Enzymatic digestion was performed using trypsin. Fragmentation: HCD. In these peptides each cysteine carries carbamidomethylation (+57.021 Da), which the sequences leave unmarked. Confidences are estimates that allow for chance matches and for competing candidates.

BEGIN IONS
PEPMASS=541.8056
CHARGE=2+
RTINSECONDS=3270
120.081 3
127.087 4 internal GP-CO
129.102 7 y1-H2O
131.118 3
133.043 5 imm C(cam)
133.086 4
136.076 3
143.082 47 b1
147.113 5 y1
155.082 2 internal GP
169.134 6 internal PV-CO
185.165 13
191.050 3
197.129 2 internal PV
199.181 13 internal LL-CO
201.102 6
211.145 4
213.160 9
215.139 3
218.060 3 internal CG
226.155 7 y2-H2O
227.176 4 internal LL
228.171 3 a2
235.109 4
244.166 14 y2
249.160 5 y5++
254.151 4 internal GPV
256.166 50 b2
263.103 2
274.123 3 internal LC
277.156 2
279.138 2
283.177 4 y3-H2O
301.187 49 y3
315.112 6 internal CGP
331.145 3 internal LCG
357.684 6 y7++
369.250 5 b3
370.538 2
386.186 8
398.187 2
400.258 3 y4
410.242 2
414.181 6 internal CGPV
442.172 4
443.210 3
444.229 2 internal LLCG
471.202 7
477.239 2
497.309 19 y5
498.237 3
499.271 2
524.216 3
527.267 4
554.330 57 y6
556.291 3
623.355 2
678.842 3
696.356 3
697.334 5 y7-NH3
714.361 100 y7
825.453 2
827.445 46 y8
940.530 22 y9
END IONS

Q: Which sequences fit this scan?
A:
#1 [+43.0058]-VLLCGPVGPK | 99%

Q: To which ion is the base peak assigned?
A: That peak, m/z 714.361, is y7: the last 7 residues (CGPVGPK), charge 1+.

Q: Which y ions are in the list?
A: y1, y2, y3, y4, y5, y6, y7, y8 and y9.

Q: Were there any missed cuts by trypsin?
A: The peptide contains none.

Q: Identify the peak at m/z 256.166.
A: m/z 256.166 is assigned as b2, that is, the first 2 residues (VL), charge 1+.